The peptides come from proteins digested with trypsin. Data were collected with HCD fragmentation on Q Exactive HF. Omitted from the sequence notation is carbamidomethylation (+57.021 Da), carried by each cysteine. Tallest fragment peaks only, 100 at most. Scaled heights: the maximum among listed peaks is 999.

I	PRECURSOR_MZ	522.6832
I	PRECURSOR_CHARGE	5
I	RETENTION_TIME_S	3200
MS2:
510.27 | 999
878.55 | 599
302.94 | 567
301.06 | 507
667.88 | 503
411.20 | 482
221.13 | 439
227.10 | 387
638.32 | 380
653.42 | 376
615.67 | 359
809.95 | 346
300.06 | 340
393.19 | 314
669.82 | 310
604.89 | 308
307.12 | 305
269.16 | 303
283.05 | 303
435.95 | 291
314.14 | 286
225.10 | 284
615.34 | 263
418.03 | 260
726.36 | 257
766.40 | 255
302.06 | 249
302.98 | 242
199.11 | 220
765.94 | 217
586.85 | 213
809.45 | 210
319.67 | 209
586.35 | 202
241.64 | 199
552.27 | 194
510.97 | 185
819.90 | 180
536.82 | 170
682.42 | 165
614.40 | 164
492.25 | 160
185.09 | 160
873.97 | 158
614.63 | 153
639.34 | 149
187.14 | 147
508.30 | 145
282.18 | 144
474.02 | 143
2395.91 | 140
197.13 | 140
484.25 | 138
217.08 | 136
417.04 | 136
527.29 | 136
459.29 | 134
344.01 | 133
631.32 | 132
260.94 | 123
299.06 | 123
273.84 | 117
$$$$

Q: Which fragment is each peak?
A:
510.27 b5
878.55 y8
667.88 y12^2
411.20 b4
638.32 b6
615.67 y17^3+i
809.95 y15^2+i
393.19 b4-H2O
269.16 y2
314.14 int. PES
225.10 b2
615.34 y17^3
765.94 y14^2
586.85 y11^2+i
809.45 y15^2
319.67 b6^2
586.35 y11^2
510.97 y14^3
536.82 y10^2
682.42 y6
492.25 b5-H2O
873.97 y16^2
508.30 y9^2

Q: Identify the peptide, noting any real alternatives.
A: SHSVVQQPESPVYVGHPVSVVKLH
Certainty: 0.99

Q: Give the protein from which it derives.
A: Transcription factor E2F7 (E2F7, Q96AV8), residues 831 to 854.

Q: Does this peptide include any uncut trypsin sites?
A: 1 skipped, after K22.